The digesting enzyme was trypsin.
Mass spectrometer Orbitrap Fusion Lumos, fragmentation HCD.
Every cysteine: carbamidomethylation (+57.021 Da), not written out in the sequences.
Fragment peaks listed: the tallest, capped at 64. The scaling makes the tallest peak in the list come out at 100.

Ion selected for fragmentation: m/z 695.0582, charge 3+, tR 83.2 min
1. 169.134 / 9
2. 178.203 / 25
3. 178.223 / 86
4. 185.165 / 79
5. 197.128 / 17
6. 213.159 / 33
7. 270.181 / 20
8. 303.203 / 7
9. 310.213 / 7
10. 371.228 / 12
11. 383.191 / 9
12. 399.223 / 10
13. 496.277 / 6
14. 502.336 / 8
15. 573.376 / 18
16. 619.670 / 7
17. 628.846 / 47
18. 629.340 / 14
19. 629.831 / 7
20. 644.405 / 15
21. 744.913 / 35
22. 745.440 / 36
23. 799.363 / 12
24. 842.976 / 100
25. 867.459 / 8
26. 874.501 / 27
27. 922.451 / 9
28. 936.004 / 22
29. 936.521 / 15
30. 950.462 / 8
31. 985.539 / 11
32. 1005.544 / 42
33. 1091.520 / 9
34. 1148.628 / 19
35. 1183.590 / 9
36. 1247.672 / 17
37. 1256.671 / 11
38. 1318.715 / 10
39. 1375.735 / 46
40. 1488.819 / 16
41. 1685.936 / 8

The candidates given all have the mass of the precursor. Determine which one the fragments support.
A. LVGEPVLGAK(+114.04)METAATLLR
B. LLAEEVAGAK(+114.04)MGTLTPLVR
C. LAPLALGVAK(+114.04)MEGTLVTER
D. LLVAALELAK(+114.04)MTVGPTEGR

A. For the b and y ions, the match counts are 17 for A, 1 for B, 1 for C and 1 for D.

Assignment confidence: near certain
Ion assignments: 169.134 int(PV-28) | 185.165 a2 | 197.128 int(PV) | 213.159 b2 | 270.181 b3 | 310.213 int(PVL) | 371.228 a4 | 383.191 int(VGEP) | 399.223 b4 | 496.277 b5 | 502.336 y4 | 573.376 y5 | 644.405 y6 | 744.913 y13^2+ | 842.976 y15^2+ | 874.501 y8 | 936.004 y17^2+ | 985.539 y18^2+ | 1005.544 y9 | 1247.672 y10 | 1318.715 y11 | 1375.735 y12 | 1488.819 y13